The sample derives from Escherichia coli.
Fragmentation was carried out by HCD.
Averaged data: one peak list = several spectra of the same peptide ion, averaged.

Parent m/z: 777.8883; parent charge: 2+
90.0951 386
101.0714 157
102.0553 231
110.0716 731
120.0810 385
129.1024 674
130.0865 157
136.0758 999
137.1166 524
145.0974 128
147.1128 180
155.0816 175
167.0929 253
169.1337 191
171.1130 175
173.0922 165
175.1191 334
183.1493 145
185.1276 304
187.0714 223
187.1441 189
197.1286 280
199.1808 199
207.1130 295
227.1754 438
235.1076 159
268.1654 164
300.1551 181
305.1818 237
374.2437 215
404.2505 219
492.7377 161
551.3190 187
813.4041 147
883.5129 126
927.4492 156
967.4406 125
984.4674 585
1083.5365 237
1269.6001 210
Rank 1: ATLGEVGNAEHM(+57.02)LR
Conf.: low
Not ruled out: ATLGEVGNAEH(+57.02)MLR [very low]; ATLGEVGNAE(+57.02)HMLR [very low]
Localization is not certain.
Taxon: Escherichia coli
Labelled peaks, assuming the first: 110.07 (imm. H) | 984.47 (y_8) | 175.12 (y_1) | 1083.54 (y_9) | 102.06 (imm. E) | 1269.60 (y_11) | 300.16 (int(LGE)) | 155.08 (b_2-H2O) | 173.09 (b_2) | 268.17 (b_3-H2O) | 492.74 (y_8++) | 927.45 (y_7) | 813.40 (b_9) | 145.10 (a_2) | 967.44 (y_8-NH3)